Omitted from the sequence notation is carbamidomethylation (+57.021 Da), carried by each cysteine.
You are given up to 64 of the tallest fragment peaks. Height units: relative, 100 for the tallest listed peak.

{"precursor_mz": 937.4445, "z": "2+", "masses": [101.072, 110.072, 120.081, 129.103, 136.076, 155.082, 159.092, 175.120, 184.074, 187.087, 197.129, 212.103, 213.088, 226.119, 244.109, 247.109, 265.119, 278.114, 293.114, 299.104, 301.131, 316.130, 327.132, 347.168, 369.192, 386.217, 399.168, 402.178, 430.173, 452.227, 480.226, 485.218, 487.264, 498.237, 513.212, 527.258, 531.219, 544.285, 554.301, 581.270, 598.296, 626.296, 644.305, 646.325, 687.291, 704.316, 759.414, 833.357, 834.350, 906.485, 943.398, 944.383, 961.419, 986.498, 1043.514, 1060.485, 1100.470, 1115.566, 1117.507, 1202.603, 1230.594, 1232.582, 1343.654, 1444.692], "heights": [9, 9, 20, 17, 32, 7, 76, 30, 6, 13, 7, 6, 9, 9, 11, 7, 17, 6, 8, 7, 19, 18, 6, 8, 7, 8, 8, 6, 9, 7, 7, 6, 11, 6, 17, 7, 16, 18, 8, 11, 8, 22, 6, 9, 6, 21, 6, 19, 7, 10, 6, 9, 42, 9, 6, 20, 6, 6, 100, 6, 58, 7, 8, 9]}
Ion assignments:
* 175.120 = y1 +R
* 487.264 = y4 +PSQ
* 544.285 = y5 +G
* 704.316 = y6 +C
* 833.357 = y7 +E
* 961.419 = y8 +Q
* 1060.485 = y9 +V
* 1117.507 = y10 +G
* 1230.594 = y11 +L
* 301.131 = b3 +GGW
* 430.173 = b4 +E
* 531.219 = b5 +T
* 644.305 = b6 +I
* 527.258 = y5-NH3
* 687.291 = y6-NH3
* 943.398 = y8-H2O
* 944.383 = y8-NH3
* 513.212 = b5-H2O
* 626.296 = b6-H2O
* 402.178 = a4
* 155.082 = internal-GP
* 244.109 = internal-GW
* 316.130 = internal-WE
* 101.072 = imm. Q
* 159.092 = imm. W
Peptide matches:
1) GGWETILGVQECGPSQR | 0.99
Modified residues: only the fixed ones; Elemental formula: C79H124N24O27S; Monoisotopic mass: 1872.8788 Da; Explained intensity: 62%; Bond coverage: 12 of 16; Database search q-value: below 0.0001; Protein's organism: Neurospora crassa; Neutral mass: 1872.874 Da; Order not fixed by the main ion series: G1-W3, P14-Q16

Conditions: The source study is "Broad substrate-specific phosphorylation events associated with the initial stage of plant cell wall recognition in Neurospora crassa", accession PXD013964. Organism(s): Neurospora crassa. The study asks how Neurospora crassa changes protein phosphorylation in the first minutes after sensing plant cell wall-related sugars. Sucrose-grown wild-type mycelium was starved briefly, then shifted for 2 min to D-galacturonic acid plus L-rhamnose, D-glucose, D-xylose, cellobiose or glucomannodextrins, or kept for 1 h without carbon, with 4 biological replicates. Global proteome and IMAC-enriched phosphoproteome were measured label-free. Sample conditions: strain: FGSC 2489; genotype: wild type; medium: Vogel's salts, pre-grown on 2% sucrose; treatment: D-xylose; dose: 2 mM; time: 2 minute. The digest was prepared with trypsin. Instrument | Q Exactive.